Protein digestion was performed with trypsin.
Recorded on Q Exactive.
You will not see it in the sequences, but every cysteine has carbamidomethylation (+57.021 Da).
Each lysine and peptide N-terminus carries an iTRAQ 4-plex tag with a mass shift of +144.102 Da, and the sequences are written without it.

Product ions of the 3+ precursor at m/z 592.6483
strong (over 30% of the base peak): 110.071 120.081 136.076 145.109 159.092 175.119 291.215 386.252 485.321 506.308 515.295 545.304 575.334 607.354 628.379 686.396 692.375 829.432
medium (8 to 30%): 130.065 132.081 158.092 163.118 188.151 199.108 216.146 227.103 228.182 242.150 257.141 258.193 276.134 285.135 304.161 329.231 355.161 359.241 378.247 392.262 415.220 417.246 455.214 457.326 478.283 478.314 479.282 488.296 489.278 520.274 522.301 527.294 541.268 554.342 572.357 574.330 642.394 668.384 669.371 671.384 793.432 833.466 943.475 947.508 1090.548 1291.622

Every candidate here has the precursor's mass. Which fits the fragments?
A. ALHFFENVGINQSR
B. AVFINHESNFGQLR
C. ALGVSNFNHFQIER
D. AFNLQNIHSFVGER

C = ALGVSNFNHFQIER.

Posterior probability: 99%
Assigned peaks: 175.119 is y1, 304.161 is y2, 417.246 is y3, 545.304 is y4, 692.375 is y5, 829.432 is y6, 415.220 is y6 2+, 943.475 is y7, 1090.548 is y8, 1291.622 is y10, 216.146 is b1, 329.231 is b2, 386.252 is b3, 485.321 is b4, 572.357 is b5, 686.396 is b6, 833.466 is b7, 947.508 is b8, 158.092 is y1-NH3, 527.294 is y4-H2O, 554.342 is b5-H2O, 668.384 is b6-H2O, 669.371 is b6-NH3, 188.151 is a1, 457.326 is a4, 242.150 is int QI, 257.141 is int HF-CO, 276.134 is int FQ, 285.135 is int HF, 110.071 is immonium H, 120.081 is immonium F, 145.109 is cleaved tag